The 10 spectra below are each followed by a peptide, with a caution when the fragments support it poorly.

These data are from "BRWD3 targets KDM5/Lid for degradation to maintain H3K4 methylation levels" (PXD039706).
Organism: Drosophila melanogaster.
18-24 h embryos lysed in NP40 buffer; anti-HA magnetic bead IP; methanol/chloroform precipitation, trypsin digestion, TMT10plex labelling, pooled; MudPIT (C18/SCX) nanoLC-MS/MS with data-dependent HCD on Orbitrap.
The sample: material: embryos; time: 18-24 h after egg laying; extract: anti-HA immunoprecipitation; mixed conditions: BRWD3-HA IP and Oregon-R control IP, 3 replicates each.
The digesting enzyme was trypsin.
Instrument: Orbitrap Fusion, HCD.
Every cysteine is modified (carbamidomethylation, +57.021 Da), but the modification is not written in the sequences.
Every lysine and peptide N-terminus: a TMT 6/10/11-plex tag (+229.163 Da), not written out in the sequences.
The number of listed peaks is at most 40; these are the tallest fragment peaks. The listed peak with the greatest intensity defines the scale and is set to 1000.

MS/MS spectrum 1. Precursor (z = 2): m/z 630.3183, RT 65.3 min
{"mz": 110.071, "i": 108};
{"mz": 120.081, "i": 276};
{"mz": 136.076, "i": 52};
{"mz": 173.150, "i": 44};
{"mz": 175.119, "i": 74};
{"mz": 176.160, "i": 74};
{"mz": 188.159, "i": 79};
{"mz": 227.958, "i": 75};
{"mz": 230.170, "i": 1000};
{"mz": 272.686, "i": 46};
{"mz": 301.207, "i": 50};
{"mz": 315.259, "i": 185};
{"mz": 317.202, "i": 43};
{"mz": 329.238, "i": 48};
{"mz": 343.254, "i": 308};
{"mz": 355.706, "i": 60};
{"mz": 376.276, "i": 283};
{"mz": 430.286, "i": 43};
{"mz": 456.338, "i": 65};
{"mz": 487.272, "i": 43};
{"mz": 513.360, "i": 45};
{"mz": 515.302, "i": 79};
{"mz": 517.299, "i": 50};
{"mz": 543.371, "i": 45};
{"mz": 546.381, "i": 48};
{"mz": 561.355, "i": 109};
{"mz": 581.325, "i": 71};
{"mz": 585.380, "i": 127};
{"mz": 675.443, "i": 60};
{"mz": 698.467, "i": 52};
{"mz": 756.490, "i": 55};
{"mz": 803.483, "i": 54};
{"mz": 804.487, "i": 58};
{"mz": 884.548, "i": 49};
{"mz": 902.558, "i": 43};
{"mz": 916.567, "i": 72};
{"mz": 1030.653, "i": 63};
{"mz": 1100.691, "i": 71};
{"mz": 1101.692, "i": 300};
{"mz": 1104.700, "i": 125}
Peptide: no confident match
Observed mass: 1258.622 Da

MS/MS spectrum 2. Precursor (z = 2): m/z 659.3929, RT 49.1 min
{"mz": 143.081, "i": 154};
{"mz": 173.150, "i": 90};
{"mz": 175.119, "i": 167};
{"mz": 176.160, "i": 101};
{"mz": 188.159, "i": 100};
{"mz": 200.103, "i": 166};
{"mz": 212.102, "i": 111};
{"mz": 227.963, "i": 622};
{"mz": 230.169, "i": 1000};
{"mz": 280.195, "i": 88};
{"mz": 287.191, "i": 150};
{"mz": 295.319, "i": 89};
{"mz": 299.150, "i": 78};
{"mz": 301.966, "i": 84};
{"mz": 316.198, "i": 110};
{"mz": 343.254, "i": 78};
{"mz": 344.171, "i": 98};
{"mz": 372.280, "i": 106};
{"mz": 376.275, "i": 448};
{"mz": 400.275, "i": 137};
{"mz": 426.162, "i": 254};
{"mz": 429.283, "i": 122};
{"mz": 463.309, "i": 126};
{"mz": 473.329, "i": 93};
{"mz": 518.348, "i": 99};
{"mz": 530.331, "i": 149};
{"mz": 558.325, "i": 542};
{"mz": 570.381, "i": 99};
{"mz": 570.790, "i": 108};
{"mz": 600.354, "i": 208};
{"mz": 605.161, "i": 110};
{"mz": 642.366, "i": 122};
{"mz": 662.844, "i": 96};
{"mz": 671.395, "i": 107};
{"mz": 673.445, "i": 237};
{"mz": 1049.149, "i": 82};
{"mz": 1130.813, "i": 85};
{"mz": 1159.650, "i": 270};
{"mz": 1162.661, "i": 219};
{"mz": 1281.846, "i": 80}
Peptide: GLAEAEAAK
How sure: fairly confident
Monoisotopic mass: 1316.7706 Da
Precursor error: +0.5 ppm
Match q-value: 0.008
Observed mass: 1316.771 Da
Peak labels: 376.275 [y1]; 518.348 [y3]; 287.191 [b1]; 400.275 [b2]; 600.354 [b4]; 671.395 [b5]; 372.280 [a2]; 230.169 [intact tag]

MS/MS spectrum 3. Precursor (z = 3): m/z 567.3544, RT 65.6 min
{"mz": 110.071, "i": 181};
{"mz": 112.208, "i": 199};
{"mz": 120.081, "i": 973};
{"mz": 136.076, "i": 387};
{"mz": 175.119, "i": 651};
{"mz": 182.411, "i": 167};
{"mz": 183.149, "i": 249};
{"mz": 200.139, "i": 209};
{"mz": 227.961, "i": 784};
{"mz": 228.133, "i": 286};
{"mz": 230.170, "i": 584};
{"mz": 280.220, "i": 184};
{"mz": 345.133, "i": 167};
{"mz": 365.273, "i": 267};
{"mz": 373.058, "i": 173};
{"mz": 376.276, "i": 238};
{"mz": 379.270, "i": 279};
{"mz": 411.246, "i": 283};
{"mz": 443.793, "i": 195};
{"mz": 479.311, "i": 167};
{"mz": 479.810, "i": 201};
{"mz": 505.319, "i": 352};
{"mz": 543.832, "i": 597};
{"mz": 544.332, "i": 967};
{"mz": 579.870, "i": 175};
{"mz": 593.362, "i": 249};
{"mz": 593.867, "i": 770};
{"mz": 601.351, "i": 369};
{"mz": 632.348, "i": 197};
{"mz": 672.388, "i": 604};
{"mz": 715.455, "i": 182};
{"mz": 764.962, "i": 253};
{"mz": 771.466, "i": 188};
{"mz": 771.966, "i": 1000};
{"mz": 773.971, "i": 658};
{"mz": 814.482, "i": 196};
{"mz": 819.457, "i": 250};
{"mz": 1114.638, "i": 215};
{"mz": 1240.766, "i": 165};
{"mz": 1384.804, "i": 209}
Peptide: KGIEAEVINLR
How sure: fairly confident
Monoisotopic mass: 1699.0398 Da
Precursor error: +0.9 ppm
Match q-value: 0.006
Protein: Pyruvate dehydrogenase E1 component subunit beta, mitochondrial (Pdhb, Q7K5K3)
Organism: Drosophila melanogaster
Observed mass: 1699.041 Da
Peak labels: 175.119 [y1]; 814.482 [y7]; 379.270 [b3++]; 443.793 [b4++]; 479.311 [b5++]; 543.832 [b6++]; 593.362 [b7++]; 230.170 [intact tag]; 479.810 [b5++ isotope]

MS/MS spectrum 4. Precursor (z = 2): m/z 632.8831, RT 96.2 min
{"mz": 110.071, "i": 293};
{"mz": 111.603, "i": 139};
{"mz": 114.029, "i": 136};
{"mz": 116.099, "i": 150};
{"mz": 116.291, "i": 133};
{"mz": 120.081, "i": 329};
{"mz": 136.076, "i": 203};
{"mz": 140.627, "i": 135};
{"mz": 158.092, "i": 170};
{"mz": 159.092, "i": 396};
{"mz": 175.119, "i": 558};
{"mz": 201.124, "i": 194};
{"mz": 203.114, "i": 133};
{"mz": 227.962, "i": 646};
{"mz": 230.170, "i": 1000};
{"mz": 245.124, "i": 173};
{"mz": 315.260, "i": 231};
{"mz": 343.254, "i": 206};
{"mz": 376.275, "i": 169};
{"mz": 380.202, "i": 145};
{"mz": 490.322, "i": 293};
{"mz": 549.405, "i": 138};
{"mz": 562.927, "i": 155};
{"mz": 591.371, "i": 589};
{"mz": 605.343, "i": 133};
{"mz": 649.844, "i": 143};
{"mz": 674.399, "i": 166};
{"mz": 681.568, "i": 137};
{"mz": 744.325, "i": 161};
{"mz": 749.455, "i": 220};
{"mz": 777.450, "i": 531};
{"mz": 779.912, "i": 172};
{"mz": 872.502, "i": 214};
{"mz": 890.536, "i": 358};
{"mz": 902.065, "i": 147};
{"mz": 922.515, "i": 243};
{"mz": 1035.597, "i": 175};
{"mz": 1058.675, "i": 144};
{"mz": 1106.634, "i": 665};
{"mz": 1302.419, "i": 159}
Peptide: LFTWIISR
How sure: fairly confident
Monoisotopic mass: 1263.7542 Da
Precursor error: -2.0 ppm
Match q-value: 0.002
Protein: Unconventional myosin ID (Myo31DF, Q23978)
Organism: Drosophila melanogaster
Observed mass: 1263.752 Da
Peak labels: 175.119 [y1]; 674.399 [y5]; 922.515 [y7]; 343.254 [b1]; 490.322 [b2]; 591.371 [b3]; 777.450 [b4]; 890.536 [b5]; 158.092 [y1-NH3]; 245.124 [y2-NH3]; 315.260 [a1]; 749.455 [a4]; 201.124 [internal-IS]; 120.081 [imm F]; 159.092 [imm W]; 230.170 [intact tag]

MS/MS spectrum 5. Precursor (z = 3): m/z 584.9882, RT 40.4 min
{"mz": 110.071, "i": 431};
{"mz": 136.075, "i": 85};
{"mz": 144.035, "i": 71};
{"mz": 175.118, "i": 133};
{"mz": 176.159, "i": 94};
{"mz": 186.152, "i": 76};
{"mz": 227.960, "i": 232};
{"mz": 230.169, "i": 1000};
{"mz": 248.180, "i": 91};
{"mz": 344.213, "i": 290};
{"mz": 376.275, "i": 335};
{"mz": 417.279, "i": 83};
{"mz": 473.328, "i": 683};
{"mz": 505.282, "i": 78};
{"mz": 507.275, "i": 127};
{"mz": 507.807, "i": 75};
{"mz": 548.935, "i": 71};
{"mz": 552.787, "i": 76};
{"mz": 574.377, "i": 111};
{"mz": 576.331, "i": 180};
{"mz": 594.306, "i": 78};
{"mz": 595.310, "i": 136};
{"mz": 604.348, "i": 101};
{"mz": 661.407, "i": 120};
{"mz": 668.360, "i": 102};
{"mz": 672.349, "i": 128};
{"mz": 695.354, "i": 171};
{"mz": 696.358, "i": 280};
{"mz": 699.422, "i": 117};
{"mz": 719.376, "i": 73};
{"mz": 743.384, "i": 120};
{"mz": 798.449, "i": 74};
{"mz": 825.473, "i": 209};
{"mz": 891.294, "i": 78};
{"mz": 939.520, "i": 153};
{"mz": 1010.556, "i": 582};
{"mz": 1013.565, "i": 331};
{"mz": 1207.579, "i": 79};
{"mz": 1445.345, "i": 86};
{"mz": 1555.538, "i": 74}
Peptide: STSVPSEHPEPK
How sure: leaning
Observed mass: 1751.943 Da
Peak labels: 376.275 [y1]; 473.328 [y2]; 699.422 [y4]; 668.360 [y10++]; 505.282 [b3]; 604.348 [b4]; 110.071 [imm H]; 230.169 [intact tag]

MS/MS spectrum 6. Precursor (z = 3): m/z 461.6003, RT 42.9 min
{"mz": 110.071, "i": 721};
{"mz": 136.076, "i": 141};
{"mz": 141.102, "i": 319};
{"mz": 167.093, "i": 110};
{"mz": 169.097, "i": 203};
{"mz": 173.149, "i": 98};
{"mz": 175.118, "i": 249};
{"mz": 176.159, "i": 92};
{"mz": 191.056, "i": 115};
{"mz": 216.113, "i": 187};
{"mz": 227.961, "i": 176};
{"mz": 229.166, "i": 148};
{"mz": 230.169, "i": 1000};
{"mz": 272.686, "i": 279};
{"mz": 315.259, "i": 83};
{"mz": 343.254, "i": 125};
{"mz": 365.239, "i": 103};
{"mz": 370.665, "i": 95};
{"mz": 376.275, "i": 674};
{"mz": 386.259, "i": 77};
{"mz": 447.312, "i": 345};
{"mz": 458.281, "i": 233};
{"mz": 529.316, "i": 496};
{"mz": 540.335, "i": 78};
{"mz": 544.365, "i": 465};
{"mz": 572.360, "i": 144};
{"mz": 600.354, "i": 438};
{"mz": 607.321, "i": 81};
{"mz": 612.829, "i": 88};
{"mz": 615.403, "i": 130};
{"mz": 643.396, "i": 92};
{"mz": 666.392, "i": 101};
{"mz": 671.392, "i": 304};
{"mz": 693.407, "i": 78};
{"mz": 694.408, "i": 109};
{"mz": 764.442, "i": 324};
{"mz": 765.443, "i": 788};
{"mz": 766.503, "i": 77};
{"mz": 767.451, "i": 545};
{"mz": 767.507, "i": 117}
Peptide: not identified
Observed mass: 1381.779 Da

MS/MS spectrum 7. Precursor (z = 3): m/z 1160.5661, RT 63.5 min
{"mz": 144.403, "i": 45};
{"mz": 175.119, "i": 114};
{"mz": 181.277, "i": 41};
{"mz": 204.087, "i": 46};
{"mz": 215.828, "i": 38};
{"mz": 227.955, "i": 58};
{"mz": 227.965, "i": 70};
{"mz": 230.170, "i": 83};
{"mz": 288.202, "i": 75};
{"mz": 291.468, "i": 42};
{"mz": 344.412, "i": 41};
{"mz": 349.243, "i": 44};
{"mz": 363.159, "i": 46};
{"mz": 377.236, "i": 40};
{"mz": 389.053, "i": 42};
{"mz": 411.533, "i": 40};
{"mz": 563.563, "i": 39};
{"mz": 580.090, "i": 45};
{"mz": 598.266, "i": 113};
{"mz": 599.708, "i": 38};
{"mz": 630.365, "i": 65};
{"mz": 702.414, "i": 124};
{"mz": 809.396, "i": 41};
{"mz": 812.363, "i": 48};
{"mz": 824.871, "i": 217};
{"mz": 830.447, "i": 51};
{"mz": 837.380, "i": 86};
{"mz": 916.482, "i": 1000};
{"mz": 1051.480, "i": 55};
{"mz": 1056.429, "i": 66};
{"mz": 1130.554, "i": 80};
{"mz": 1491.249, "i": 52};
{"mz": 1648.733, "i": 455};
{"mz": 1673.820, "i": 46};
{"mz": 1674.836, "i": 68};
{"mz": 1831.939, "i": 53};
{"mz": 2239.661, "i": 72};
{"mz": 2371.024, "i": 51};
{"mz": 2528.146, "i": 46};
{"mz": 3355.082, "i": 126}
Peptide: none found
Observed mass: 3478.676 Da

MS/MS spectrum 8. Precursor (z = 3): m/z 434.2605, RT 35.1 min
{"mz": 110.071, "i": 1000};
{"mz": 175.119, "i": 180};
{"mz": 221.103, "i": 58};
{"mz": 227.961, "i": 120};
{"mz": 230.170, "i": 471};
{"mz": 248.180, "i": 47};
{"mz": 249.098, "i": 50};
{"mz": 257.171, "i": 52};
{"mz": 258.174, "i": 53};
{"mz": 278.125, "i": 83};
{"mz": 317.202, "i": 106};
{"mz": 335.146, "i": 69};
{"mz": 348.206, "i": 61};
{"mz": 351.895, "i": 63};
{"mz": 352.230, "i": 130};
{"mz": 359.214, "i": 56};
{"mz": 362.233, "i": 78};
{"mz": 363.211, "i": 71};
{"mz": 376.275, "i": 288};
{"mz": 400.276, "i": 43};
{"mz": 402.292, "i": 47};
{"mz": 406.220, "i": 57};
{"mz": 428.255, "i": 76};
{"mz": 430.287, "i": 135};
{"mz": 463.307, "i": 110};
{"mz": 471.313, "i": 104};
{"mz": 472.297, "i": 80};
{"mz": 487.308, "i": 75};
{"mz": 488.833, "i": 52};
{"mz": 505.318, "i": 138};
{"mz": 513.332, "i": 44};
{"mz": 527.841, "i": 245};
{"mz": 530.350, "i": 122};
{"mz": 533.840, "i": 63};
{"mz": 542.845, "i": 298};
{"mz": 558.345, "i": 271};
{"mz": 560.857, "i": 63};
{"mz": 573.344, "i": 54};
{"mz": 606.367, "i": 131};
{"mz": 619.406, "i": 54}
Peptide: SLQHTEK
How sure: fairly confident
Monoisotopic mass: 1299.7552 Da
Precursor error: +3.4 ppm
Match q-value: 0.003
Protein: GDP-Man:Man(3)GlcNAc(2)-PP-Dol alpha-1,2-mannosyltransferase (Alg11, Q9VP06)
Organism: Drosophila melanogaster
Observed mass: 1299.760 Da
Peak labels: 376.275 [y1]; 505.318 [y2]; 606.367 [y3]; 317.202 [b1]; 430.287 [b2]; 558.345 [b3]; 348.206 [b4++]; 487.308 [y2-H2O]; 363.211 [y4-H2O++]; 402.292 [a2]; 530.350 [a3]; 428.255 [precursor-H2O+++]; 110.071 [imm H]; 230.170 [intact tag]

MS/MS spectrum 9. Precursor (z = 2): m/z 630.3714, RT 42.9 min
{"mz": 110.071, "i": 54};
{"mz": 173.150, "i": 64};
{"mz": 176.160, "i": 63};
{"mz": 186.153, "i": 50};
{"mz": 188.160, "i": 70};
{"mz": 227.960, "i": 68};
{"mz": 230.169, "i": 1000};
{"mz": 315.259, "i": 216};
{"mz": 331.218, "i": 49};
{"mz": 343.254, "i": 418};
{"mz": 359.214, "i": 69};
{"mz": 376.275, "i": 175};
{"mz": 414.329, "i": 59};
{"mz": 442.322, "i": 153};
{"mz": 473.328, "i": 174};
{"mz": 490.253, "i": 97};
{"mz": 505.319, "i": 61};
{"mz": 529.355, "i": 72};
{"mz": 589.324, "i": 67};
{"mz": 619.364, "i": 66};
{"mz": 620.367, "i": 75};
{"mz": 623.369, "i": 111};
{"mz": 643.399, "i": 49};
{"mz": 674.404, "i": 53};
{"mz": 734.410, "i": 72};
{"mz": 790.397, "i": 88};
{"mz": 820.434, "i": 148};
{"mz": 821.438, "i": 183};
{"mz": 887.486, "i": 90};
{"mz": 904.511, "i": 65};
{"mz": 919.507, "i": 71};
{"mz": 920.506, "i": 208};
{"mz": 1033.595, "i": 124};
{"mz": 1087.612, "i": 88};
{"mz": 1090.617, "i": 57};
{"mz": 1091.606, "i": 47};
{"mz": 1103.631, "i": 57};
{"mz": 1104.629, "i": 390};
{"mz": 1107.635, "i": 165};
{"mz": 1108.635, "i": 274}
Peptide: no confident match
Observed mass: 1258.728 Da

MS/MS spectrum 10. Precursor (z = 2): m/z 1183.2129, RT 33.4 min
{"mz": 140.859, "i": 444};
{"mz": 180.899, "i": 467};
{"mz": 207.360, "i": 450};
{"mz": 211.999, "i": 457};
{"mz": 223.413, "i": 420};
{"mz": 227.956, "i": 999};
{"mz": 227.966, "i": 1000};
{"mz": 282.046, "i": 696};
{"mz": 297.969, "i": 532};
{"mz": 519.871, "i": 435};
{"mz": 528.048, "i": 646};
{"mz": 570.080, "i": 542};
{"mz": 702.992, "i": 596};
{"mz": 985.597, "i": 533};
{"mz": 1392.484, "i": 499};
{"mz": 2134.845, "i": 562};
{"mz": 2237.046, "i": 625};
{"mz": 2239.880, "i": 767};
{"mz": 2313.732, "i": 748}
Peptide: none found
Observed mass: 2364.411 Da